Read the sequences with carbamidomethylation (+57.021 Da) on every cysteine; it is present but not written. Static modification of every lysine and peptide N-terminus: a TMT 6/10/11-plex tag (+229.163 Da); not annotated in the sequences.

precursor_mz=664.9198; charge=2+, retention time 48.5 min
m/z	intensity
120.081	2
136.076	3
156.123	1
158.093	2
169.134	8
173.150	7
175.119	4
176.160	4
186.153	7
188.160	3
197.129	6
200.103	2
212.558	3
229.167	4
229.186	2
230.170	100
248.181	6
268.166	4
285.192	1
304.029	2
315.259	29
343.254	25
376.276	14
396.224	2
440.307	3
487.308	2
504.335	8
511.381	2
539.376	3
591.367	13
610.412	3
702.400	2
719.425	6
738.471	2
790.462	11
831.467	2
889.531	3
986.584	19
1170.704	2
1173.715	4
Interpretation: LPVAQSQK
Conf.: high
Elemental formula: C54[13C]8H107N13[15N]2O16
Backbone bonds with an ion: 7 of 7
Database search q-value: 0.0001
Protein match: MICOS complex subunit Mic60 (Immt, Q8CAQ8)
Residues: 123-130
Neutral mass: 1327.825 Da
Order taken from the database: none
Labelled peaks:
169.134: internal-PV-CO
197.129: internal-PV
200.103: internal-AQ
230.170: tag ion
268.166: internal-PVA
315.259: a1+
343.254: b1+
376.276: y1+
396.224: internal-PVAQ
440.307: b2+
487.308: y2-NH3+
504.335: y2+
511.381: a3+
539.376: b3+
591.367: y3+
610.412: b4+
702.400: y4-NH3+
719.425: y4+
738.471: b5+
790.462: y5+
889.531: y6+
986.584: y7+

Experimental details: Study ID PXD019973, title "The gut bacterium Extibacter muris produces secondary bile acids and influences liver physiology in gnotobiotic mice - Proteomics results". Species sampled: Mus musculus. Sample conditions: material: liver. enzyme=trypsin. MS used: Q Exactive HF.